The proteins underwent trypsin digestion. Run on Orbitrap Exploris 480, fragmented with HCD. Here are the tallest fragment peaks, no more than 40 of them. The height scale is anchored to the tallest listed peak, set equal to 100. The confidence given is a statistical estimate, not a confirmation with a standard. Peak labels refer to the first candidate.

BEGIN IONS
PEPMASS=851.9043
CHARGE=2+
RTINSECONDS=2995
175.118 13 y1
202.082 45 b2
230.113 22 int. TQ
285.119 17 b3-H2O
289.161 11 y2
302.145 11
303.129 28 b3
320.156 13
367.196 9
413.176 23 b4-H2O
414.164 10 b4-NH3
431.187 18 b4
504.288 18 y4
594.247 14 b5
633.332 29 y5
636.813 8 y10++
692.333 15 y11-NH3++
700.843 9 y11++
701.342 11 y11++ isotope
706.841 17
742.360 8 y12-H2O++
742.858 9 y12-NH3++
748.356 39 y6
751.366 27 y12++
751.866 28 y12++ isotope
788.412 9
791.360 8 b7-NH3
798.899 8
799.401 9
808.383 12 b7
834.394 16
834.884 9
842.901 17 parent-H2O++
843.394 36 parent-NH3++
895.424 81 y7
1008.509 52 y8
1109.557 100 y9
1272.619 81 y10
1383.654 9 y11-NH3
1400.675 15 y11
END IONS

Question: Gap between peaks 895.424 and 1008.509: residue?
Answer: That is a gap of 113.085, so it matches leucine or isoleucine (L/I) (residue mass 113.084).

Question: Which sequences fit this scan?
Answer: SNTQYTLFDESKNR
Estimated probability: 0.99
Could also be: nothing close

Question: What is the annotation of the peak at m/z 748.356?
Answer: The peak at m/z 748.356 is the ion y6, which here means the last 6 residues (DESKNR), charge 1+.